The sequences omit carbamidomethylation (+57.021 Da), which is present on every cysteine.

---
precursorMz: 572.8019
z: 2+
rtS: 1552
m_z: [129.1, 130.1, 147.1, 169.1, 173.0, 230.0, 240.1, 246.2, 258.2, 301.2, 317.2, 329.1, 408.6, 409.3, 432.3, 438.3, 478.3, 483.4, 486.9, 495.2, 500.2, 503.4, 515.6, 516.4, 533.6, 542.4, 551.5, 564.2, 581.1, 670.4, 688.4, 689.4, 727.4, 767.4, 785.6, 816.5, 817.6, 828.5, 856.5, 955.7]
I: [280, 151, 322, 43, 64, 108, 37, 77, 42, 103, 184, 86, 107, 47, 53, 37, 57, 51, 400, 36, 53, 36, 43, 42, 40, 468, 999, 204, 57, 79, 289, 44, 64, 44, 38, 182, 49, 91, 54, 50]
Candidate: (carb)-EGVKNAADAVK
Chance of being right: 0.90
Next best: nothing close
PTMs: carbamylation on the N-terminus | Molecular formula: C47H81N15O18 | Error: +0.7 ppm | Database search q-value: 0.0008 | Source protein: CsbD family protein (BK022_12065, A0A1S1P5K7) | Position in protein: 54-64 | Precursor neutral mass: 1143.589 Da
Peaks accounted for: y1 = 147.1, y2 = 246.2, y3 = 317.2, y4 = 432.3, y5 = 503.4, y7 = 688.4, y8 = 816.5, y8^2+ = 408.6, y10^2+ = 486.9, b1 = 173.0, b2 = 230.0, b3 = 329.1, b8 = 828.5, y1-18 = 129.1, y7-18 = 670.4, y10-17 = 955.7, a3 = 301.2, y7 M+1 = 689.4, y8 M+1 = 817.6

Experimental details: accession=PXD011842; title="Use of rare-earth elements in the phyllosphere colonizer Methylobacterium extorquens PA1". The analysed material came from Methylorubrum extorquens PA1. The sample: strain: PA1; material: bacterial cells; setting: in planta (Arabidopsis thaliana phyllosphere). Protease used: trypsin. Instrument: Orbitrap Fusion (fragmentation by HCD). Expect fragment mass errors of up to 0.5 m/z.